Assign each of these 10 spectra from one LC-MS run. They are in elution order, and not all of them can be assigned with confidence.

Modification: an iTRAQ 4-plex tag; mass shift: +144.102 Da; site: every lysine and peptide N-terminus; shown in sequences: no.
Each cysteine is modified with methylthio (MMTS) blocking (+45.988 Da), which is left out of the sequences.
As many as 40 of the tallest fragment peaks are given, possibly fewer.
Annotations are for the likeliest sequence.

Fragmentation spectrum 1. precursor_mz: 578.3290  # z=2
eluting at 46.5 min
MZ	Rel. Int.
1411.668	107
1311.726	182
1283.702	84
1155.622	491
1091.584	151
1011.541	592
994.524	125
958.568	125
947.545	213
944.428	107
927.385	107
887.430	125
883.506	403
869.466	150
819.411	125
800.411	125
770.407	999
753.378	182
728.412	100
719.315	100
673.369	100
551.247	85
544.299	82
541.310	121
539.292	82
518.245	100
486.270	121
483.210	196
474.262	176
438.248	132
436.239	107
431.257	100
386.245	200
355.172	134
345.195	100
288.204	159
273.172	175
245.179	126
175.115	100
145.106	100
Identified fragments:
* 288.20 = y2
* 673.37 = y6
* 770.41 = y7
* 883.51 = y8
* 273.17 = b1
* 386.25 = b2
* 753.38 = y7-NH3
Proposed peptides: {"QLPAGQELR": "low, 50%"}

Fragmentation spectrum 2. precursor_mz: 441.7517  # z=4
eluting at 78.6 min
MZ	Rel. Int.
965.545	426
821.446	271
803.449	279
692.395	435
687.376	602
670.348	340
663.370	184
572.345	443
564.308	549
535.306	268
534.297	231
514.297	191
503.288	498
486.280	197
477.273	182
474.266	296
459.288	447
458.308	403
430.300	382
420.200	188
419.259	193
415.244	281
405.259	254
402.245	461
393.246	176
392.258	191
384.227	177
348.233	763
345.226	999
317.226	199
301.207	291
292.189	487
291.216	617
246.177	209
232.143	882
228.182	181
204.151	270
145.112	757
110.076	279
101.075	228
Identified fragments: no ion series assigned
Proposed peptides: no confident match

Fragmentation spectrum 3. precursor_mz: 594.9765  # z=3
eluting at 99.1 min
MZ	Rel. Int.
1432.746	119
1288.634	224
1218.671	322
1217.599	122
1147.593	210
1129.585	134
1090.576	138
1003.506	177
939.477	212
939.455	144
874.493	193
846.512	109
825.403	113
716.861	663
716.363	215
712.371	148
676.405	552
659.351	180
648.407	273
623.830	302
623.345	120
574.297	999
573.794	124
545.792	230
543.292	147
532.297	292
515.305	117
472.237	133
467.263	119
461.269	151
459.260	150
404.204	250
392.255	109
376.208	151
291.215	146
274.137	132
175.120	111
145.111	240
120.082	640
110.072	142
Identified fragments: no ion series assigned
Proposed peptides: unknown

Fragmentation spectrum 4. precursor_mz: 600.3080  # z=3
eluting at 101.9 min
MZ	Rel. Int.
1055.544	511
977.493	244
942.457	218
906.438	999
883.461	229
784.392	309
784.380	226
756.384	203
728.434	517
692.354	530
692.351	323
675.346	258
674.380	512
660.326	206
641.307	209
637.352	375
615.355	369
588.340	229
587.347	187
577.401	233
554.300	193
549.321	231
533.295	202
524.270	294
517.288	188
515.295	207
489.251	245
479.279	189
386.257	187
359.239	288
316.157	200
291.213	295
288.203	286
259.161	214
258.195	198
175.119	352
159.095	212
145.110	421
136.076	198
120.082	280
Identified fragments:
* 175.12 = y1
* 288.20 = y2
* 359.24 = y3
* 674.38 = y6
* 515.30 = y9(2+)
* 524.27 = b3
* 756.38 = b12(2+)
* 145.11 = whole tag
Proposed peptides: {"QNHVM[Oxidation]NQIVSEAIR": "low, 45%", "RFEDVDAFSVEIAR selected as M+1": "very low, 25%"}
The evidence is split between these peptides.

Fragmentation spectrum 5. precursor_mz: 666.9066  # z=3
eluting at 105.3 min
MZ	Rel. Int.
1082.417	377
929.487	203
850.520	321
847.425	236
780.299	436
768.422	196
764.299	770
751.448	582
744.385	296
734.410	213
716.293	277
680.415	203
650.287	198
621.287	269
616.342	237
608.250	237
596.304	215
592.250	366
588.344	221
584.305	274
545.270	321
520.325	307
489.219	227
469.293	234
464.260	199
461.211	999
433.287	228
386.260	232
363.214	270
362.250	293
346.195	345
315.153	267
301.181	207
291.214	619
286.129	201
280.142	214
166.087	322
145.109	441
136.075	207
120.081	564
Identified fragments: no ion series assigned
Proposed peptides: unidentified

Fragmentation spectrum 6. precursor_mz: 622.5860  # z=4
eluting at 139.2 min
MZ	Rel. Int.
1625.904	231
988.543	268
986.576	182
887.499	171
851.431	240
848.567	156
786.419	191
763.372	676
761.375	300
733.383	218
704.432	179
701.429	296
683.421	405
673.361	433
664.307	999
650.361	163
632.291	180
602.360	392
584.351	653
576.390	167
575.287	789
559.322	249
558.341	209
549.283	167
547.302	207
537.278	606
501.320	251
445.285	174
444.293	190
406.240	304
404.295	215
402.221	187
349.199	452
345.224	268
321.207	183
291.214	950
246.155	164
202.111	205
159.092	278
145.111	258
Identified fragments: no ion series assigned
Proposed peptides: no peptide assigned

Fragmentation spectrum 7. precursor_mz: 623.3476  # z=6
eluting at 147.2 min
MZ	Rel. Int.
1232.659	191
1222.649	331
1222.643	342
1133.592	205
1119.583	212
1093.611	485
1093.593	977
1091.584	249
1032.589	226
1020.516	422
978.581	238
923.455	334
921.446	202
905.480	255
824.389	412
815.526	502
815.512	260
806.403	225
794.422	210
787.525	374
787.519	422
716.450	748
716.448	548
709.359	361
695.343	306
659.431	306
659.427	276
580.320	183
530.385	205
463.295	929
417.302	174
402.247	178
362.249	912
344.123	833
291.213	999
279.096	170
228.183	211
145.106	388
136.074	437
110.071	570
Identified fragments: no ion series assigned
Proposed peptides: unassigned

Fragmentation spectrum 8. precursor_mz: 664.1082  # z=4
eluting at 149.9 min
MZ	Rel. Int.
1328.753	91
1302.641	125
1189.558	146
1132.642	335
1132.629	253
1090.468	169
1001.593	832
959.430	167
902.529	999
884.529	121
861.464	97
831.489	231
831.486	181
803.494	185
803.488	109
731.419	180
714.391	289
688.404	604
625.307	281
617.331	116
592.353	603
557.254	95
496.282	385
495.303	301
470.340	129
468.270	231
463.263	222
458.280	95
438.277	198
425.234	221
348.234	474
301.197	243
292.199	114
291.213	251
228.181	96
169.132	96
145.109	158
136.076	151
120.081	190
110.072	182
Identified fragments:
* 861.46 = y7
* 470.34 = b3
* 468.27 = b7(2+)
* 803.49 = b6-NH3
* 110.07 = imm. H
* 145.11 = whole tag
Proposed peptides: {"VLIHVNDVLDEGTSRPLLTCLR": "low, 55%"}

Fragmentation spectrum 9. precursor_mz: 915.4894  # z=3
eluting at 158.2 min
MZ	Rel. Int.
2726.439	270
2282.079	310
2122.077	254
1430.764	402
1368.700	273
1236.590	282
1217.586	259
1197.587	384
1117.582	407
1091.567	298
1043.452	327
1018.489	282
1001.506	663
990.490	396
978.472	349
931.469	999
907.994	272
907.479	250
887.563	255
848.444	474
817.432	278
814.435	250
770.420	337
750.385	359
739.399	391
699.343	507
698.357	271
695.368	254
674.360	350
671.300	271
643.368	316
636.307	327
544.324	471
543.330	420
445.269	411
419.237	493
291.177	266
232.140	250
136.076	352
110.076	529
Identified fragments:
* 419.24 = y3
* 978.47 = y8
* 1091.57 = y9
* 1430.76 = y12
* 907.48 = y15(2+)
* 931.47 = b7
Proposed peptides: {"FGVDRPDLRNPLELTELTDLMR": "low, 60%"}

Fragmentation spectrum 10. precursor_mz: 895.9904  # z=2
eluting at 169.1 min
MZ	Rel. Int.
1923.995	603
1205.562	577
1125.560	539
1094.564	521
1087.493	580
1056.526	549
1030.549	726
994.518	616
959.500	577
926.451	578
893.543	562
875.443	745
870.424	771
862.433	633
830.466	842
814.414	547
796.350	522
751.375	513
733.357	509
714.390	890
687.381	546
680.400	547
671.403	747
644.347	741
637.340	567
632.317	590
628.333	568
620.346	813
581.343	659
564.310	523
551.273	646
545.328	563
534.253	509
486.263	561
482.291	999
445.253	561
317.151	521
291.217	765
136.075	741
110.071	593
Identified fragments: no ion series assigned
Proposed peptides: unassigned

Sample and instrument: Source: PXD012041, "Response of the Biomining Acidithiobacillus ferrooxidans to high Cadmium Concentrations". The specimen is from Acidithiobacillus ferrooxidans ATCC 53993. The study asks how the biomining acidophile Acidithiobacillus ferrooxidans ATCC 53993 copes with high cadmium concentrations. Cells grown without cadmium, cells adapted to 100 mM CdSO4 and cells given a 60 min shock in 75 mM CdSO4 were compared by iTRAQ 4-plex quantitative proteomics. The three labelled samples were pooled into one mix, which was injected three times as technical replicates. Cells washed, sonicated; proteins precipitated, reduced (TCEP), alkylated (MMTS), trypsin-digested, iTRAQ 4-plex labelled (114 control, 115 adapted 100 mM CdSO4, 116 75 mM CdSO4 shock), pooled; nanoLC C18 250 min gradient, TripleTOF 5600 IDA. Conditions of this sample: strain: ATCC 53993; material: cells; itraq mix: control (114), adapted to 100 mM CdSO4 (115), 60 min shock in 75 mM CdSO4 (116). Protease used: trypsin. Recorded on TripleTOF 5600.